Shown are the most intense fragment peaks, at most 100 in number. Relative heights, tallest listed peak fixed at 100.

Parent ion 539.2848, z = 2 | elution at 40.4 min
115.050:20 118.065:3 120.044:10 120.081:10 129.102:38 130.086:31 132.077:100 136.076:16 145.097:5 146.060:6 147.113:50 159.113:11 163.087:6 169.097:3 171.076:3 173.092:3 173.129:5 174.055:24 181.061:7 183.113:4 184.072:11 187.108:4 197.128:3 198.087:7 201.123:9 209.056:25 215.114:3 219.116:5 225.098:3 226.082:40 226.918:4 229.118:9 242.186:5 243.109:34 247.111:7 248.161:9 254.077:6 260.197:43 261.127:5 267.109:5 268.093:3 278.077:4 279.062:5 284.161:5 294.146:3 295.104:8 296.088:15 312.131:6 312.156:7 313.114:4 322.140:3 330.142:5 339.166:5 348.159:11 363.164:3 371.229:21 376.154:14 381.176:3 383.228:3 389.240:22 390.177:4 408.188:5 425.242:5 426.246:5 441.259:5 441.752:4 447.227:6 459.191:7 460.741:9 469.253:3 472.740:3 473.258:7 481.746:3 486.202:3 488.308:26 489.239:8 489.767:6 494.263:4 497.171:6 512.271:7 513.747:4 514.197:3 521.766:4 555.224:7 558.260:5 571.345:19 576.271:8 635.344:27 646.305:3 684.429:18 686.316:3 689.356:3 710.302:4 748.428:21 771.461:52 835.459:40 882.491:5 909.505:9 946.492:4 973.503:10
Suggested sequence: NQSLM(+15.99)VELK (0.99)
PTMs: oxidation on M5 | Calculated mass: 1076.5536 Da | Explained intensity: 50% | Protein match: Non-muscle myosin II heavy chain (Q8SWQ7) | Protein positions: 1370-1378
Fragment annotation:
y1-H2O: 129.102
y1-NH3: 130.086
y1: 147.113
a2: 215.114
b2-H2O: 225.098
b2-NH3: 226.082
y2-H2O: 242.186
b2: 243.109
y2: 260.197
b3-H2O: 312.131
b3-NH3: 313.114
b3: 330.142
int SLM(+15.99): 348.159
y3-H2O: 371.229
int M(+15.99)VE: 376.154
y3: 389.240
int SLM(+15.99)V: 447.227
y8-H2O++: 473.258
y4: 488.308
int LM(+15.99)VE: 489.239
y5-CH4SO: 571.345
y5: 635.344
y6-CH4SO: 684.429
y6: 748.428
y7-CH4SO: 771.461
y7: 835.459
y8-NH3: 946.492

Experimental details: Species of origin: Doryteuthis pealeii. The study examines how extensive ADAR-mediated RNA editing in the squid Doryteuthis pealeii diversifies its proteome. Recoded peptides were measured by quantitative proteomics, together with acetylation, ADP-ribosylation and ubiquitin enrichments and matching abundance runs, to assess effects on protein stability, localization, modifications and activity. The protease here was trypsin. Measured on Orbitrap Exploris 480 (HCD).